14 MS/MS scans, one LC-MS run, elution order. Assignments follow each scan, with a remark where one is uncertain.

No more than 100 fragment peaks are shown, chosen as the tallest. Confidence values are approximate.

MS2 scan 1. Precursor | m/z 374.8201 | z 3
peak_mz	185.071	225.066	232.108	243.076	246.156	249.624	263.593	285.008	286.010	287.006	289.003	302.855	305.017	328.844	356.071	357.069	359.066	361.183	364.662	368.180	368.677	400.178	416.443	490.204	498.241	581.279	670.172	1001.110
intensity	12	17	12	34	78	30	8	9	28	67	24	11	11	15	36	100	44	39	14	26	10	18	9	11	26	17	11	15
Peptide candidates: no reliable match

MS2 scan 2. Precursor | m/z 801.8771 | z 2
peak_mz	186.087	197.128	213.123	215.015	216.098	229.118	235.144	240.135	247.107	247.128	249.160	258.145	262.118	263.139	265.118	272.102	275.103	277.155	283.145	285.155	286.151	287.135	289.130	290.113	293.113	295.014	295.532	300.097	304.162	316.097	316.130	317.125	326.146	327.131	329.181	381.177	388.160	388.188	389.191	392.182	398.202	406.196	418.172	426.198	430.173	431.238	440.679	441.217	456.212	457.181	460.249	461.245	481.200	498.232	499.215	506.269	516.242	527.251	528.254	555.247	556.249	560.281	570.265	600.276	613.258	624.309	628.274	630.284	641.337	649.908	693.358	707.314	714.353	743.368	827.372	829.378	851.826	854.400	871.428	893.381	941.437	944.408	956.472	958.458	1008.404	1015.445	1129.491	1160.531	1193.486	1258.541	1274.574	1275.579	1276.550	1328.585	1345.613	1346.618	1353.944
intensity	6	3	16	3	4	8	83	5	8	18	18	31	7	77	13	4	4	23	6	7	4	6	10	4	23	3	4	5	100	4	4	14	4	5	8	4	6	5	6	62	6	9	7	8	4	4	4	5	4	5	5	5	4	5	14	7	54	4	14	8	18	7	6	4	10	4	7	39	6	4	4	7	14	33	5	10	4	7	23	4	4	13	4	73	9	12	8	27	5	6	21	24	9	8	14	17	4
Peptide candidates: no confident match
Several fragments fit a peptide of similar m/z: VYFNADDAM[+15.9949]EANAR, 2+, precursor 801.84. Ions: b2 263.139, y4 431.238, y5 560.281, y6 707.314, y8 893.381, y9 1008.404, y11 1193.486

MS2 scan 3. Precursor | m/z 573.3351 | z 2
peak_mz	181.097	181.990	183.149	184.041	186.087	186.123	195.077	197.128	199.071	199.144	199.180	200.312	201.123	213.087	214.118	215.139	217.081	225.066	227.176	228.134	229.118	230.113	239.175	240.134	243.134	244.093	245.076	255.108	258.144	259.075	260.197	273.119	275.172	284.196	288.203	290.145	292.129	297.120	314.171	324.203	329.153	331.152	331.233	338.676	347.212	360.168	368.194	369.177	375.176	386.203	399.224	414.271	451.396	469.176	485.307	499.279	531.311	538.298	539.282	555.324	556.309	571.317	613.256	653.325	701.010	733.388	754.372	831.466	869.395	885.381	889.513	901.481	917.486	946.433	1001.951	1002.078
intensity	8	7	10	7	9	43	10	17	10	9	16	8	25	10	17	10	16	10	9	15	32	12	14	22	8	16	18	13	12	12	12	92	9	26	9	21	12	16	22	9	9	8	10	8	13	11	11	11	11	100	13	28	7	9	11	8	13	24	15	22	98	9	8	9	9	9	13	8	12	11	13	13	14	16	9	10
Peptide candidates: no peptide assigned

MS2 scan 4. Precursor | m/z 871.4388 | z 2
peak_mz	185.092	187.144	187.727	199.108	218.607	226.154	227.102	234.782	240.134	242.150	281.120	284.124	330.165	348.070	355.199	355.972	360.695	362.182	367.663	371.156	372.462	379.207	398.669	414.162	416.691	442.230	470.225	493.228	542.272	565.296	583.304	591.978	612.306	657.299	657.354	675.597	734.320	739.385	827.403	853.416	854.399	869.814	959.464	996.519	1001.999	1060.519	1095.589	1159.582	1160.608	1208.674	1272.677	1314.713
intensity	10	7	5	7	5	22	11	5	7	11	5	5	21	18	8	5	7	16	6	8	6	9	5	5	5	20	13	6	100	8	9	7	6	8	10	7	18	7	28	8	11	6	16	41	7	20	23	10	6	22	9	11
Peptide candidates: no peptide assigned
Several fragments fit a peptide of similar m/z: SPEGVLVGTVM[+15.9949]QGGPAAR, 2+, precursor 871.45. Ions: b2 185.092, b4 371.156, b5 470.225, y11 1060.519, y12 1159.582, y13 1272.677

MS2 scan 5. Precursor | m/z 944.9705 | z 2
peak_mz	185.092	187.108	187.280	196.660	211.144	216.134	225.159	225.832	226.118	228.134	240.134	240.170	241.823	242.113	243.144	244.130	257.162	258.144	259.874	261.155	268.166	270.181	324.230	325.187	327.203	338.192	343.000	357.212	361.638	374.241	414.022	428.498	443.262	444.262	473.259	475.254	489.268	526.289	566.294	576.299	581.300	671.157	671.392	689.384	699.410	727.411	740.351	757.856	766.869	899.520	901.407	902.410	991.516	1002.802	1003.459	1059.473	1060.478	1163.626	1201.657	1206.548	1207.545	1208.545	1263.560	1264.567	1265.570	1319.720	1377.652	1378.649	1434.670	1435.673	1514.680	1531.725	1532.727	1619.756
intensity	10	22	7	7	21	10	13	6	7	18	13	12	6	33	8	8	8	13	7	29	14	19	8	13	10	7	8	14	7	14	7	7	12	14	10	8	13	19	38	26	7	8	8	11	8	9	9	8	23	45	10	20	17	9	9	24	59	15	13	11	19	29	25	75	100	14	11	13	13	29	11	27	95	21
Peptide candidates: unidentified
Several fragments fit a peptide of similar m/z: VAVSPGIGFGTYGDEYVR, 2+, precursor 943.97. Ions: b3 270.181, b4 357.212, y4 566.294, y7 901.407, y9 1059.473, y10 1206.548, y11 1263.560

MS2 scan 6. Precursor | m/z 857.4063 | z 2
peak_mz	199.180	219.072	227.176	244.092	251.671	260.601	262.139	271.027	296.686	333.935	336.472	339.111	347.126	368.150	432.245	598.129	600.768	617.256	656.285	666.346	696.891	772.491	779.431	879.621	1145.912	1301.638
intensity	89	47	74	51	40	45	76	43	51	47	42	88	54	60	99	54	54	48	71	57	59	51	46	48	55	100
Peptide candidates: unknown

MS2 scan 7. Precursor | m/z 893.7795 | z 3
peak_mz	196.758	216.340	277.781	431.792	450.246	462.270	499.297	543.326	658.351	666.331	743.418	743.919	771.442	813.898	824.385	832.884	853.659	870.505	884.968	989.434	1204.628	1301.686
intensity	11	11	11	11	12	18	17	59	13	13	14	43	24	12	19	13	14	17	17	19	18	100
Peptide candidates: no peptide assigned
Several fragments fit a peptide of similar m/z: GVHTTTSSAM[+15.9949]FQLPGGGYVIDTPGIR, 3+, precursor 893.45. Ions: y5 543.326, y6 658.351, y8 870.505, b10 989.434, y12 1204.628, y13 1301.686

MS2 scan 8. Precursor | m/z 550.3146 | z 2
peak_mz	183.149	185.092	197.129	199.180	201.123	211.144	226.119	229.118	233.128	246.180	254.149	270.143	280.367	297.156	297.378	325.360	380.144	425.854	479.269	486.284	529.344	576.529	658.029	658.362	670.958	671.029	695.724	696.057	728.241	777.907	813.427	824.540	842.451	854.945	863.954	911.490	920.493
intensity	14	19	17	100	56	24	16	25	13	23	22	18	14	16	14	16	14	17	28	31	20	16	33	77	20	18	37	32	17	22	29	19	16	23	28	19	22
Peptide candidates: no peptide assigned

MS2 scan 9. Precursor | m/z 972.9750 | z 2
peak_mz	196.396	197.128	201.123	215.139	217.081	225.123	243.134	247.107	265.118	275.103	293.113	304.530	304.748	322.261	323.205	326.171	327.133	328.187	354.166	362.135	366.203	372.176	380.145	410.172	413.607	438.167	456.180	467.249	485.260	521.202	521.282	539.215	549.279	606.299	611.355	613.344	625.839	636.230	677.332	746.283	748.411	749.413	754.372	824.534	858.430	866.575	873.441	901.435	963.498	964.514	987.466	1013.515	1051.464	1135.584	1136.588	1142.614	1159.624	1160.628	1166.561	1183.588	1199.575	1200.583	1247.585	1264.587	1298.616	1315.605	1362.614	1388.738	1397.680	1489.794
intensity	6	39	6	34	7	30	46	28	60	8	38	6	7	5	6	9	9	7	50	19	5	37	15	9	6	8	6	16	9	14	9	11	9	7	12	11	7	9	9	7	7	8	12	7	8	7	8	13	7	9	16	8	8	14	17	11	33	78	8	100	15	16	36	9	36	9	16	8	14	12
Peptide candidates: unidentified
Several fragments fit a peptide of similar m/z: EIELVDPVENMGAQM[+15.9949]VR, 2+, precursor 973.47. Ions: b2 243.134, b3 372.176, b4 485.260, y4 549.279, y9 1051.464, y11 1247.585, y12 1362.614

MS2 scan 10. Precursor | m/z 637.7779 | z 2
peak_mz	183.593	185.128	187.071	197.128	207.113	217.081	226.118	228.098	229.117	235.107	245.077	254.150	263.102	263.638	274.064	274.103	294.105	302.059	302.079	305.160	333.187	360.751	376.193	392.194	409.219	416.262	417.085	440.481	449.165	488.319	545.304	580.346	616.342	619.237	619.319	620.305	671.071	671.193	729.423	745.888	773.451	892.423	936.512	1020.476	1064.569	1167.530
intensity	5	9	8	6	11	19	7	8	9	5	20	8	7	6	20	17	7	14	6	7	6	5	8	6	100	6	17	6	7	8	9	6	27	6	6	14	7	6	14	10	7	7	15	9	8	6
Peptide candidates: no reliable match

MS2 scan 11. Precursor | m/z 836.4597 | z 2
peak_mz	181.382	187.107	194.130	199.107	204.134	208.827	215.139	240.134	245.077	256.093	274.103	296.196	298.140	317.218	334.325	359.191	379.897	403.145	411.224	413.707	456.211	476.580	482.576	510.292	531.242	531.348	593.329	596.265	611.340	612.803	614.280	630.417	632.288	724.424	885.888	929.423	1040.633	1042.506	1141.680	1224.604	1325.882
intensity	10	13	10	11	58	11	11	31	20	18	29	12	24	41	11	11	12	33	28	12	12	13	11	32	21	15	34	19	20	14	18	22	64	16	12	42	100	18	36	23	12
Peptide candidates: unknown

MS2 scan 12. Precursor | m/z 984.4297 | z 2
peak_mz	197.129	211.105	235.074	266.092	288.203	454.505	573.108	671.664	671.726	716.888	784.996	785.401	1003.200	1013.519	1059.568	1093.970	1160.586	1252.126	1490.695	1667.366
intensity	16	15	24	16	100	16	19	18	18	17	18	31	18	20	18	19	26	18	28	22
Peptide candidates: unassigned

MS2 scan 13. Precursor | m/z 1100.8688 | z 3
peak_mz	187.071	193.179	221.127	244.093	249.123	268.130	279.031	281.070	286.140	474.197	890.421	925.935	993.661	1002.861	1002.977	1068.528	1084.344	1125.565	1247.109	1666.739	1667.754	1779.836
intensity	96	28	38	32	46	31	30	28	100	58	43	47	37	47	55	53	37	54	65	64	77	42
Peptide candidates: none found

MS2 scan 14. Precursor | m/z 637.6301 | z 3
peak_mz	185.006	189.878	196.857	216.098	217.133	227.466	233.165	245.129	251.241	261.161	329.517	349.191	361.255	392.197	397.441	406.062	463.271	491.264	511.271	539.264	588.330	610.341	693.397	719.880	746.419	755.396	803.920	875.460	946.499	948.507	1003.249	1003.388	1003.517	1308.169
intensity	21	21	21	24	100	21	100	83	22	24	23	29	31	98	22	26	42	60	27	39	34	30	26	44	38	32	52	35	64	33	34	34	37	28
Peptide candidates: none found

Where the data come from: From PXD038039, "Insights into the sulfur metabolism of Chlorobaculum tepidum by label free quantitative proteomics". The biological source of the sample is Chlorobaculum tepidum TLS. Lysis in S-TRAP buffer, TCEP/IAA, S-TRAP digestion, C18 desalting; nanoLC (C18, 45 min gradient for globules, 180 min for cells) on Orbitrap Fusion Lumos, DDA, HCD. Recorded for this sample: material: whole cell lysate; time: 40 hours post incubation. Protein cleavage by trypsin. For these spectra the fragmentation method was HCD.